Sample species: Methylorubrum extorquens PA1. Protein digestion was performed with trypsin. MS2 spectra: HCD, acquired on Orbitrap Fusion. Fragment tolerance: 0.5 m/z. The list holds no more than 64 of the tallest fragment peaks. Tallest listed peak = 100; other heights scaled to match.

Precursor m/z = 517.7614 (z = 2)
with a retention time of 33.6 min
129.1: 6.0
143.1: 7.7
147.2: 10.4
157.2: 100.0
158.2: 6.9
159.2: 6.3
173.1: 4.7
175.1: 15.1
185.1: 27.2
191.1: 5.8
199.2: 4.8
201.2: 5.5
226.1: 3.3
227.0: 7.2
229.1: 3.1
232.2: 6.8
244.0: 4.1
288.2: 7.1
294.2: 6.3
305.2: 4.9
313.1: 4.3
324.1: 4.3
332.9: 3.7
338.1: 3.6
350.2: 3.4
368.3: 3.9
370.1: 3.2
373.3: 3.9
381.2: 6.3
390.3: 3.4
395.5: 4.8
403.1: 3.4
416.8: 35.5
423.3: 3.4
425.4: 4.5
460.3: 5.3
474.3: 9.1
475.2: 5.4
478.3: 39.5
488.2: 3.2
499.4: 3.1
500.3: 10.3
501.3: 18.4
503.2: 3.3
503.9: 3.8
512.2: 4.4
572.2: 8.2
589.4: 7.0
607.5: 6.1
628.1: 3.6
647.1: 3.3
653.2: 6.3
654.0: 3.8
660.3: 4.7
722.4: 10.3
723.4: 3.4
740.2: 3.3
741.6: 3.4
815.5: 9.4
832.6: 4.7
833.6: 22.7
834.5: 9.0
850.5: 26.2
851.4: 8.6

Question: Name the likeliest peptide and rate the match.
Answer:
1) AIQDEPSFK, secure

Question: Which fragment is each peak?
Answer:
- y1, 147.2
- y2, 294.2
- y3, 381.2
- y4, 478.3
- y6, 722.4
- y7, 850.5
- b2, 185.1
- b3, 313.1
- y1-H2O, 129.1
- y4-H2O, 460.3
- y5-H2O, 589.4
- y7-H2O^2+, 416.8
- a2, 157.2
- y7 13C, 851.4